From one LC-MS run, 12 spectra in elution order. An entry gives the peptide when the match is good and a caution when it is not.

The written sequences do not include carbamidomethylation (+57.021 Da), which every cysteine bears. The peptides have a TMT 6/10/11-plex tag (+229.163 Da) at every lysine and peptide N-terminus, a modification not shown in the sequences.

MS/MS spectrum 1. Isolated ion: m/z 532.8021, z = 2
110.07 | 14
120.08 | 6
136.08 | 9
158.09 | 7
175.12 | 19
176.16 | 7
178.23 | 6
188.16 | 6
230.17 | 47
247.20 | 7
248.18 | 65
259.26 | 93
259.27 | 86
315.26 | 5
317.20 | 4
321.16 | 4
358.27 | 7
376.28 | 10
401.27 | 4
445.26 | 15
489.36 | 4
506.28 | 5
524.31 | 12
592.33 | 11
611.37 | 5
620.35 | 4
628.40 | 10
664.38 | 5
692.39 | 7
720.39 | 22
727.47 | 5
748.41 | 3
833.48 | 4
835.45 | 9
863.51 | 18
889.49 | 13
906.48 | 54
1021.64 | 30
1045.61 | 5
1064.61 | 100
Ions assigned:
mz,ion
1064.61,precursor
230.17,cleaved tag
720.39,b4
175.12,y1
445.26,b2
592.33,b3
158.09,y1-NH3
692.39,a4
120.08,imm F
317.20,b1
620.35,y5
833.48,b5
748.41,y6
Call: SQFQIGR
Conf.: 0.90
Close rivals: none in contention
Formula: C44[13C]4H78N13[15N]O13; Protein match: Uncharacterized RNA methyltransferase YfjO (yfjO, O31545); Measured neutral mass: 1063.590 Da; Order taken from the database: none

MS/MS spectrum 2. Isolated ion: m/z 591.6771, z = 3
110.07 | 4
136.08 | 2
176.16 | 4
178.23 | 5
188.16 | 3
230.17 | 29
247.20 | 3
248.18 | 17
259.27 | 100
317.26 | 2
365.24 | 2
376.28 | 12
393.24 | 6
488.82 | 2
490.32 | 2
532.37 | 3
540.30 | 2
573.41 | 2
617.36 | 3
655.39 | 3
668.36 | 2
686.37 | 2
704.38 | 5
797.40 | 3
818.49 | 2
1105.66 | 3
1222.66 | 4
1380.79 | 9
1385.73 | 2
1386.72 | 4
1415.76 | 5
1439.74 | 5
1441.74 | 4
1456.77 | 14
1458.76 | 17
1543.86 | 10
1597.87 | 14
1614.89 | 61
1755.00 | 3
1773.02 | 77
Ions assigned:
mz,ion
1773.02,precursor
230.17,cleaved tag
376.28,y1
1380.79,y7
393.24,b1
797.40,b4
1105.66,y5
540.30,b2
488.82,y4^2
668.36,b3
136.08,imm Y
365.24,a1
Call: YFQEENKK
Conf.: 0.90
Close rivals: none in contention
Formula: C73[13C]12H132N15[15N]3O22; Protein match: Inosine-5'-monophosphate dehydrogenase (guaB, P21879); Measured neutral mass: 1772.009 Da; Order taken from the database: E5-K7

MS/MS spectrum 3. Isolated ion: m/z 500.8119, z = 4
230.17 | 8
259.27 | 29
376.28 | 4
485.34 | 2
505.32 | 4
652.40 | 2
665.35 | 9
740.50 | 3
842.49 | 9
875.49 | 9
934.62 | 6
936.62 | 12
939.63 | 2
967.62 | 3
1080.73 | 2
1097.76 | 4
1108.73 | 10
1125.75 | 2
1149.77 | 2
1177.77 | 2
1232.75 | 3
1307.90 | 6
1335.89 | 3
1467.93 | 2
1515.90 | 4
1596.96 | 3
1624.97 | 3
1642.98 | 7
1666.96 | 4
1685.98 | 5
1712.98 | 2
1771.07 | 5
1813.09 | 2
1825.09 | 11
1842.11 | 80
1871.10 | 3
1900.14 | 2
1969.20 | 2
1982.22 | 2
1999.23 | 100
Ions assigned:
mz,ion
1108.73,b6-NH3
665.35,y3
875.49,y5
230.17,cleaved tag
1307.90,a8
1515.90,y9
505.32,y2
1097.76,a6
376.28,y1
1624.97,b10
1232.75,y6
1335.89,b8
485.34,b2
652.40,b4-NH3
1125.75,b6
Call: VRPSVKPICEK
Conf.: 0.90
Close rivals: none in contention
Formula: C81[13C]12H161N20[15N]3O22S; Protein match: Large ribosomal subunit protein bL36 (rpmJ, P20278); Measured neutral mass: 1999.218 Da; Order taken from the database: V1-R2, P3-V5, P7-I8

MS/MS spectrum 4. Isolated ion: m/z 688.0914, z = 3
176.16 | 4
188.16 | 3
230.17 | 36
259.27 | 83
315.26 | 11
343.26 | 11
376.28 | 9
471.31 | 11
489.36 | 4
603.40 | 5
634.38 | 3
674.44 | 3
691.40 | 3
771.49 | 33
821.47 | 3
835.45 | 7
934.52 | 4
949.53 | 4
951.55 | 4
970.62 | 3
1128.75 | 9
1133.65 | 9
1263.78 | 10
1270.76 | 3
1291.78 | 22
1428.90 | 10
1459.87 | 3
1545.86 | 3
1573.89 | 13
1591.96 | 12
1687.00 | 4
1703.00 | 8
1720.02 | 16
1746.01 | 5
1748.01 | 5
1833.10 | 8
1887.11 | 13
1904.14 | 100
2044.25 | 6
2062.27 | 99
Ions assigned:
mz,ion
2062.27,precursor
230.17,cleaved tag
771.49,y5
1291.78,b8
1720.02,y12
1591.96,y11
343.26,b1
315.26,a1
471.31,b2
1428.90,y10
1263.78,a8
1128.75,y6
376.28,y1
1703.00,y12-NH3
835.45,b6
603.40,y3
934.52,b7
1687.00,b12
489.36,y2
634.38,b3
1459.87,b10
674.44,y4
691.40,b4
Call: IQYGGSVKPANIK
Conf.: 0.99
Close rivals: none in contention
Formula: C86[13C]12H163N20[15N]3O24; Protein match: Triosephosphate isomerase (tpiA, P27876); Measured neutral mass: 2061.252 Da; Order taken from the database: G5-S6

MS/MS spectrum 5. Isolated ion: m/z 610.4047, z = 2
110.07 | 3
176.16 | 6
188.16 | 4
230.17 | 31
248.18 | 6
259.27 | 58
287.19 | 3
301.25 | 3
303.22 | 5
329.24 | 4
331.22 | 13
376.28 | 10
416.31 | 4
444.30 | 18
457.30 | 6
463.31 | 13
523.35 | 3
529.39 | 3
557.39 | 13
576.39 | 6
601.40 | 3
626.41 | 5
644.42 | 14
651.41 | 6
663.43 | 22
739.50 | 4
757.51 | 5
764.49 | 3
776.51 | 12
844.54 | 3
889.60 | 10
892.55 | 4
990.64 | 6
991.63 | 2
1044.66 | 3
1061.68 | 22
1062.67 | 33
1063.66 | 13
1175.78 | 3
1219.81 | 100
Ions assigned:
mz,ion
1219.81,precursor
230.17,cleaved tag
663.43,y4
444.30,b2
644.42,b4
463.31,y2
331.22,b1
557.39,b3
776.51,y5
376.28,y1
889.60,y6
576.39,y3
626.41,b4-H2O
757.51,b5
303.22,a1
416.31,a2
739.50,b5-H2O
529.39,a3
844.54,b6
601.40,precursor-H2O^2
Call: TLISISK
Conf.: 0.99
Close rivals: none in contention
Formula: C50[13C]8H104N10[15N]2O15; Protein match: Uncharacterized protein YwnC (ywnC, P71038); Measured neutral mass: 1218.795 Da; Order taken from the database: none

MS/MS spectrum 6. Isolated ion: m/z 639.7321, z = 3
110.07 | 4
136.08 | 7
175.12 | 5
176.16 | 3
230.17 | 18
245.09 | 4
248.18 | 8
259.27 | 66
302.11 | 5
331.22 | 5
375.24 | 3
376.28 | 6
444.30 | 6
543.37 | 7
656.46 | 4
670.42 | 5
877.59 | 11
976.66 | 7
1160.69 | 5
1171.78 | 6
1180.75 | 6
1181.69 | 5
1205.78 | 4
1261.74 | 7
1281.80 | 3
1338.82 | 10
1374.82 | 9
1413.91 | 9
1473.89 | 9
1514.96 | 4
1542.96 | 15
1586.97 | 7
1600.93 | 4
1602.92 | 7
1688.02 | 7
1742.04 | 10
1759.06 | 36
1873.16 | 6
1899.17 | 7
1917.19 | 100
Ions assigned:
mz,ion
1917.19,precursor
230.17,cleaved tag
1542.96,b10
1473.89,y11
1374.82,y10
1413.91,b9
1261.74,y9
543.37,b3
1586.97,y12
444.30,b2
1171.78,b7
331.22,b1
175.12,y1
1160.69,y8
1514.96,a10
656.46,b4
375.24,y3
Call: TIVLTGKLEELSR
Conf.: 0.99
Close rivals: none in contention
Formula: C80[13C]8H155N19[15N]2O25; Protein match: DNA ligase (ligA, O31498); Measured neutral mass: 1916.174 Da; Order taken from the database: G6-K7, L8-E9, L11-S12

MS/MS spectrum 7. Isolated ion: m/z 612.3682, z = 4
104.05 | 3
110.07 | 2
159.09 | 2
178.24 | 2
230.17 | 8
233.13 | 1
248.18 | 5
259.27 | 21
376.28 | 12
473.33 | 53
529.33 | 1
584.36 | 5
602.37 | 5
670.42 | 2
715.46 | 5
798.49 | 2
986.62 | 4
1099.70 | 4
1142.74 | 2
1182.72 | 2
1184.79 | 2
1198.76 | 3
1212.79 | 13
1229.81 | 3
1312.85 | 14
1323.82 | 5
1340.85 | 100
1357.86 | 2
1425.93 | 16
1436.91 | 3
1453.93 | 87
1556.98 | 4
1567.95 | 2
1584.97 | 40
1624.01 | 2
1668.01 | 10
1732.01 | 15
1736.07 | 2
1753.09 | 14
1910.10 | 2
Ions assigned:
mz,ion
1340.85,b7
1453.93,b8
473.33,y2
1584.97,b9
1425.93,a8
1732.01,b10
1312.85,a7
1212.79,b6
376.28,y1
1668.01,b10-CH4SO
230.17,cleaved tag
1323.82,b7-NH3
584.36,y3-H2O
602.37,y3
715.46,y4
1099.70,b5
986.62,b4
1556.98,a9
104.05,imm M
1436.91,b8-NH3
1184.79,a6
1567.95,b9-NH3
798.49,y5-CH4SO
Call: KRNEILQLMM[Oxidation]IEPK
Conf.: 0.80
Close rivals: KRNEILQLM[Oxidation]MIEPK 0.15
Same sequence; the site is what is uncertain.
Protein match: Vegetative protein 296 (sufC, P80866); Measured neutral mass: 2445.444 Da

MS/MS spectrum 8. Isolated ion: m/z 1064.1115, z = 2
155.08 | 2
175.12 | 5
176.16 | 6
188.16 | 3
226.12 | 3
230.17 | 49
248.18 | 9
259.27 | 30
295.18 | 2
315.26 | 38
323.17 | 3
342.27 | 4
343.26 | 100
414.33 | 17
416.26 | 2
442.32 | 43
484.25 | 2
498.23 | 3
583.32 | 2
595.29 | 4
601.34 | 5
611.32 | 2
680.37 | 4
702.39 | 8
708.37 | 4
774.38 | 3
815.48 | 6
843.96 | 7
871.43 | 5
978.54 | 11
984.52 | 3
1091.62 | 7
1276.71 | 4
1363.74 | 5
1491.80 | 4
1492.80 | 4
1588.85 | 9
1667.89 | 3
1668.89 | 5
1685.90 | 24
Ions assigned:
mz,ion
343.26,b1
230.17,cleaved tag
442.32,b2
315.26,a1
1685.90,y17
414.33,a2
978.54,y9
1588.85,y16
702.39,y7
1091.62,y10
815.48,y8
1668.89,y17-H2O iso1
175.12,y1
601.34,y6
1363.74,y13
1276.71,y12
1492.80,y15 iso1
1491.80,y15
323.17,internal-PPGA
498.23,internal-PGASGQ
1667.89,y17-H2O
226.12,internal-PGA
155.08,internal-PG
416.26,y4
Call: LVPPGASGQLYITGQGLAR
Conf.: 0.50
Close rivals: IVPPGASGQLYITGQGLAR 0.50
I/L variants: identical fragment masses.
Measured neutral mass: 2126.208 Da

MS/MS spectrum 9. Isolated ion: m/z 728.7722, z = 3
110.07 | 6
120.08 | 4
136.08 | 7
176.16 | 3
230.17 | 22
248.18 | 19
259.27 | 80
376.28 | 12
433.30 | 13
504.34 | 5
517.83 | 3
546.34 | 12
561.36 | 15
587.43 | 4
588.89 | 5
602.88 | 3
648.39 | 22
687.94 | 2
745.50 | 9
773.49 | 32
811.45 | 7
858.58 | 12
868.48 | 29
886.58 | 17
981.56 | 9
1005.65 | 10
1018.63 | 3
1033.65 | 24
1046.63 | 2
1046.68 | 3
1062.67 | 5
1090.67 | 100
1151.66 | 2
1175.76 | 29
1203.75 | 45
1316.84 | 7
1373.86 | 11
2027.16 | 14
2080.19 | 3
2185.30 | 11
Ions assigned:
mz,ion
1090.67,b6
1203.75,b7
773.49,b3
1175.76,a7
868.48,y7
1033.65,b5
230.17,cleaved tag
648.39,y5
886.58,b4
561.36,y4
433.30,y2
376.28,y1
858.58,a4
1373.86,b9
1005.65,a5
981.56,y8
745.50,a3
136.08,imm Y
1316.84,b8
811.45,y6
504.34,y3
1062.67,a6
120.08,imm F
587.43,b1
1151.66,y10
Call: KGEIFGIIGYSGAGK
Conf.: 0.99
Close rivals: none in contention
Formula: C93[13C]12H169N20[15N]3O26; Protein match: Methionine import ATP-binding protein MetN (metN, O32169); Measured neutral mass: 2183.295 Da; Order taken from the database: G2-E3

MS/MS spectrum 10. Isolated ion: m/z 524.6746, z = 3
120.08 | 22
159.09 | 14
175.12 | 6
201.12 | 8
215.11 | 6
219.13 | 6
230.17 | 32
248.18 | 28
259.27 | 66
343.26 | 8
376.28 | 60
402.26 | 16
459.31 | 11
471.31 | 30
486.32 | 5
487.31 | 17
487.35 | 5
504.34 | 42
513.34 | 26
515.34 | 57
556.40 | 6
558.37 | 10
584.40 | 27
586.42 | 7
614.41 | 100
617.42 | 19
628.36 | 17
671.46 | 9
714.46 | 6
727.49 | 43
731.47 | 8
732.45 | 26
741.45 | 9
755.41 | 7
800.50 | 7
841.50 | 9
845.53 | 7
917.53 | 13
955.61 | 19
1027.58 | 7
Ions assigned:
mz,ion
614.41,b4
376.28,y1
515.34,b3
727.49,b5
504.34,y2
230.17,cleaved tag
732.45,y4
617.42,y3
955.61,b7
487.31,y2-NH3
402.26,b2
586.42,a4
845.53,y5
486.32,y2-H2O
487.35,a3
Call: TALVIIDLQK
Conf.: 0.99
Close rivals: none in contention
Formula: C67[13C]8H132N14[15N]2O19; Protein match: Uncharacterized isochorismatase family protein YwoC (ywoC, P94573); Measured neutral mass: 1571.002 Da; Order taken from the database: T1-A2

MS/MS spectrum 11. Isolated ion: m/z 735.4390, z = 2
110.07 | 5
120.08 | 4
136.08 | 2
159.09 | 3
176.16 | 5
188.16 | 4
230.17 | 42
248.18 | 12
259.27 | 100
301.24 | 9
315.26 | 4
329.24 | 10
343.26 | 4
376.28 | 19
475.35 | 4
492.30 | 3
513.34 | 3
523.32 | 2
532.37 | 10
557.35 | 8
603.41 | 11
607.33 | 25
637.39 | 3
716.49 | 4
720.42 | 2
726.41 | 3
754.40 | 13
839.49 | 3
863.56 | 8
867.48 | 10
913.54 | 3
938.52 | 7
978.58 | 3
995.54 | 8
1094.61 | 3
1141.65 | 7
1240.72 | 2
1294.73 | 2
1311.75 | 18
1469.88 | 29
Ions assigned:
mz,ion
230.17,cleaved tag
1469.88,precursor
607.33,b3
376.28,y1
754.40,b4
603.41,y4
532.37,y3
867.48,b5
329.24,b1
301.24,a1
863.56,y6
995.54,b7
938.52,b6
1141.65,y8
716.49,y5
120.08,imm F
475.35,y2
492.30,b2
1094.61,b8
978.58,y7
839.49,a5
726.41,a4
136.08,imm Y
Call: VYDFLAGVK
Conf.: 0.99
Close rivals: none in contention
Formula: C65[13C]8H114N12[15N]2O17; Protein match: Aerobic glycerol-3-phosphate dehydrogenase (glpD, P18158); Measured neutral mass: 1468.863 Da; Order taken from the database: none

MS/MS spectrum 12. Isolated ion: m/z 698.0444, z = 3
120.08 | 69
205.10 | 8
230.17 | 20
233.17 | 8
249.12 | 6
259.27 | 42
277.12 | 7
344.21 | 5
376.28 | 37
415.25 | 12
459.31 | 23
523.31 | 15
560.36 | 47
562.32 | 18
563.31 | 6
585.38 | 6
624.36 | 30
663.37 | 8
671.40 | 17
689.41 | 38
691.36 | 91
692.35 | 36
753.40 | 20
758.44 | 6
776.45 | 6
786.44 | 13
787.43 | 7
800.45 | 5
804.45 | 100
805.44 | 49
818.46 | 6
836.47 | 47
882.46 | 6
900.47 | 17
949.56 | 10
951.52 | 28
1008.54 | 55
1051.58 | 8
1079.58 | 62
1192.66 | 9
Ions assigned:
mz,ion
804.45,b5
691.36,b4
120.08,imm F
1079.58,b8
1008.54,b7
836.47,y5-CH4SO
560.36,y3-CH4SO
689.41,y4-CH4SO
376.28,y1
624.36,y3
951.52,b6
459.31,y2-CH4SO
230.17,cleaved tag
753.40,y4
562.32,b3
900.47,y5
523.31,y2
786.44,b5-H2O
415.25,b2
949.56,y6-CH4SO
1192.66,b9
1051.58,a8
663.37,a4
205.10,internal-FG
277.12,internal-FE
787.43,b5-NH3
776.45,a5
249.12,internal-FE-CO
882.46,y5-H2O
344.21,b1
Call: NAFELFGALFETM[Oxidation]K
Conf.: 0.99
Close rivals: none in contention
Formula: C92[13C]8H152N18[15N]2O26S; Protein match: Uncharacterized protein YqhO (yqhO, P54513); Measured neutral mass: 2091.111 Da; Order taken from the database: none

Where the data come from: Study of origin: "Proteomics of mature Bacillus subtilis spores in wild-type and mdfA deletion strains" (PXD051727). Taxon: Bacillus subtilis PY79. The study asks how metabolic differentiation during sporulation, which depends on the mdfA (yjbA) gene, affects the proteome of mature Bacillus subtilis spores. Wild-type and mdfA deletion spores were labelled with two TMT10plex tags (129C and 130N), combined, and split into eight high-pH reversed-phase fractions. Spores lysed in 8 M urea, reduced with TCEP, alkylated with chloroacetamide, digested with LysC and trypsin, C18 desalted, TMT10plex labelled, high-pH reversed-phase fractionated into 8 fractions; nano-UPLC C18 with Orbitrap Fusion Lumos HCD data-dependent acquisition. Sample conditions: strain: PY79; material: mature spores; extract: high pH reversed-phase peptide fraction; fraction: 7. Digestion: trypsin.